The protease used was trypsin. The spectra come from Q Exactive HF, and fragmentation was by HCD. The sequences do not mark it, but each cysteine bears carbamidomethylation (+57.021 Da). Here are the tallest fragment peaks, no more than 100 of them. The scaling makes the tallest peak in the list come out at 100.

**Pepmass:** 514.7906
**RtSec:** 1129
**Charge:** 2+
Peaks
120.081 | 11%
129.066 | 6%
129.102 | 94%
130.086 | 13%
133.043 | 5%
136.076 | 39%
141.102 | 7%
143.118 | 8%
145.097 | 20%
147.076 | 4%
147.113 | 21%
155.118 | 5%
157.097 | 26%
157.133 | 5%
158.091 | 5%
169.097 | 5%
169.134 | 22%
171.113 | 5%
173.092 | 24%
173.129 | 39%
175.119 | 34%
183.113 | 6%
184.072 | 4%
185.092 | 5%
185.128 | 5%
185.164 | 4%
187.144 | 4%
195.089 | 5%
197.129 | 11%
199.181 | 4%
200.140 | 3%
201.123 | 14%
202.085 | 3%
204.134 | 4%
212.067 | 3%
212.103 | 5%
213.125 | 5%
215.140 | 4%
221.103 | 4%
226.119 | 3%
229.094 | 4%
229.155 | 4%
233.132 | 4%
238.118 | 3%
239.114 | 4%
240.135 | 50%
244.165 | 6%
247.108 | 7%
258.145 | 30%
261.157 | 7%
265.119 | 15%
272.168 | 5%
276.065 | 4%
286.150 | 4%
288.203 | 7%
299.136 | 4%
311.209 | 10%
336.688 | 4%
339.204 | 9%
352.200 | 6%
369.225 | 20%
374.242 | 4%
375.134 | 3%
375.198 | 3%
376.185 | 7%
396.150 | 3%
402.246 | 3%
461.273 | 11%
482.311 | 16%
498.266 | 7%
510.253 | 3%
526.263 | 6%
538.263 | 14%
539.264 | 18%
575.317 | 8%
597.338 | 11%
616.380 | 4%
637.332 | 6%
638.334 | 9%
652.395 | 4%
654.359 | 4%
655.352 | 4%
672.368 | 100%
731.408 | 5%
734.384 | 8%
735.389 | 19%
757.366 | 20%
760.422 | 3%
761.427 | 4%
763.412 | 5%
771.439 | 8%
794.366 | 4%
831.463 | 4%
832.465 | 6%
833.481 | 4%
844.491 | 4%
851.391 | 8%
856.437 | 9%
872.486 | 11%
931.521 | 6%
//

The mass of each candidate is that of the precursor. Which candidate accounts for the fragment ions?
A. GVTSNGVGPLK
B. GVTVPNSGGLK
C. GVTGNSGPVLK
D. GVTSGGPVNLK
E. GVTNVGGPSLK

Chosen: B (GVTVPNSGGLK). The counts of b and y ions that match are 5 for A, 10 for B, 5 for C, 7 for D and 5 for E.

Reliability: almost certain
Marked peaks:
ion	m/z
y7	672.368
a2	129.102
b3-H2O	240.135
b3	258.145
b2	157.097
y1	147.113
y1-NH3	130.086
y9	872.486
y5	461.273
b4-H2O	339.204
y6	575.317
y8	771.439
b7-H2O	637.332
int. PNSGGL	526.263
y4	374.242
y7-H2O	654.359
int. SGG-H2O	184.072
int. PNS	299.136
y7^2+	336.688
int. SGG	202.085